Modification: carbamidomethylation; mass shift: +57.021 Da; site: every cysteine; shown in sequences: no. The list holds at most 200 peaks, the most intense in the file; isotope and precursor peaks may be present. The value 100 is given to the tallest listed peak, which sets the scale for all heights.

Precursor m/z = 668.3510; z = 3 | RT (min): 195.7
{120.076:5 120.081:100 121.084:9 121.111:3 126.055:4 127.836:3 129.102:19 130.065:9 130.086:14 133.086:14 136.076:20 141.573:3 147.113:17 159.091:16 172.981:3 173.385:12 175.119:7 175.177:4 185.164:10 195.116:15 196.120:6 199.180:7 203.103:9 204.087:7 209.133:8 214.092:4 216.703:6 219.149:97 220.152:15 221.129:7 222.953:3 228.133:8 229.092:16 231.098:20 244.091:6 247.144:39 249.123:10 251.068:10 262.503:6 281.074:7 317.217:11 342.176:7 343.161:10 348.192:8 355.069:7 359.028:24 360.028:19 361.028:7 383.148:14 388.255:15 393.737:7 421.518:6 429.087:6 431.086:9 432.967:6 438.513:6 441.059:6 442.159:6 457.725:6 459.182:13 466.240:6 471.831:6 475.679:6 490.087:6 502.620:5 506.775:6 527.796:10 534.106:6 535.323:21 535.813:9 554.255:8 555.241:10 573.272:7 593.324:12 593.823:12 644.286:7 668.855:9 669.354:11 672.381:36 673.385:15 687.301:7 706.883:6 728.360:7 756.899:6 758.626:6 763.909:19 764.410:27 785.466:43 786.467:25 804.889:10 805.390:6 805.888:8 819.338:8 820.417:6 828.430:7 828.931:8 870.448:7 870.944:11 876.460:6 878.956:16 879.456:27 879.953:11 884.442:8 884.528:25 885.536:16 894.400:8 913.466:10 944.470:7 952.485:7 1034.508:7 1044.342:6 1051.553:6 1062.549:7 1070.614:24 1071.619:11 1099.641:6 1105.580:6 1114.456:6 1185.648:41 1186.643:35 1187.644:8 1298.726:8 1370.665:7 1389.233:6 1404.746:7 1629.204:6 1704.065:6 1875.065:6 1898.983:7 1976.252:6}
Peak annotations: 147.113 = y1 | 317.217 = y3 | 388.255 = y4 | 535.323 = y5 | 672.381 = y6 | 785.466 = y7 | 884.528 = y8 | 1070.614 = y9 | 535.813 = y9²⁺ | 1185.648 = y10 | 593.324 = y10²⁺ | 1298.726 = y11 | 706.883 = y12²⁺ | 763.909 = y13²⁺ | 828.430 = y14²⁺ | 878.956 = y15²⁺ | 952.485 = y16²⁺ | 247.144 = b2 | 348.192 = b3 | 129.102 = y1-H2O | 130.086 = y1-NH3 | 870.448 = y15-NH3²⁺ | 573.272 = b5-H2O | 219.149 = a2 | 203.103 = int. TE-CO | 221.129 = int. FT-CO | 228.133 = int. NI | 229.092 = int. NN | 231.098 = int. TE | 244.091 = int. EN | 249.123 = int. FT | 342.176 = int. NNI | 343.161 = int. NID | 459.182 = int. TENN | 120.081 = F immonium | 159.091 = W immonium | 121.084 = F immonium M+1 | 220.152 = a2 M+1 | 593.823 = y10²⁺ M+1 | 673.385 = y6 M+1 | 764.410 = y13²⁺ M+1 | 786.467 = y7 M+1 | 828.931 = y14²⁺ M+1 | 870.944 = y15-NH3²⁺ M+1 | 879.456 = y15²⁺ M+1 | 879.953 = y15²⁺ M+2 | 885.536 = y8 M+1 | 1071.619 = y9 M+1 | 1186.643 = y10 M+1 | 1187.644 = y10 M+2
Suggested sequence: VFTENNIDWVIHFAGLK
Probability correct: 99%
Other candidates: nothing close
PTMs: none | Calculated monoisotopic mass: 2002.0312 Da | Error: -0.0 ppm | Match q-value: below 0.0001

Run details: Sample details: organism: human gut microbiota; material: fecal microbes (stool). Cleaved with trypsin. How were the spectra acquired? On Orbitrap Fusion, using HCD.